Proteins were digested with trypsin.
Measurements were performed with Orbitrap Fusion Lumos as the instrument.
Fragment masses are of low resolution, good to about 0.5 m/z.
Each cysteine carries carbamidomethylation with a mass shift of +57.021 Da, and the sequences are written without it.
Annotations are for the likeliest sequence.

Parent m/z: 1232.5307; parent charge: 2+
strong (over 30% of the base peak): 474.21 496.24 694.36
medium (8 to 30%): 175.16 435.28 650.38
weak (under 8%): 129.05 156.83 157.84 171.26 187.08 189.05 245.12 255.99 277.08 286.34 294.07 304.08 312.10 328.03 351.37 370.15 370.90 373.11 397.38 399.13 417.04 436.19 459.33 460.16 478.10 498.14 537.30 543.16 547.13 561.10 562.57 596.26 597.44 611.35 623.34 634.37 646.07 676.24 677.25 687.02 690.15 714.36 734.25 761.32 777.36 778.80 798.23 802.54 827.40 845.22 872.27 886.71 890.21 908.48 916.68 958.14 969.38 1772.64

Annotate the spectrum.
175.16 [y1 +R], 312.10 [y2 +H], 399.13 [y3 +S], 496.24 [y4 +P], 597.44 [y5 +T], 694.36 [y6 +P], 969.38 [y8 +CD], 650.38 [y11(2+) +NSE], 714.36 [y12(2+) +K], 778.80 [y13(2+) +E], 189.05 [b2 +TS], 478.10 [b5 +SSD], 294.07 [y2-H2O], 676.24 [y6-H2O], 171.26 [b2-H2O], 460.16 [b5-H2O], 561.10 [b6-H2O], 761.32 [b8-H2O]

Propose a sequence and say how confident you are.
{"TSSSDTLSEEKNSECDPTPSHR": "99%"}

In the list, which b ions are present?
b2 and b5.

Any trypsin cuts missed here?
1: after K11.

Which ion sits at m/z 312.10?
The peak at m/z 312.10 is y2: the last 2 residues (HR), charge 1+.

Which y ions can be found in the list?
y1, y2, y3, y4, y5, y6, y8, y11, y12 and y13.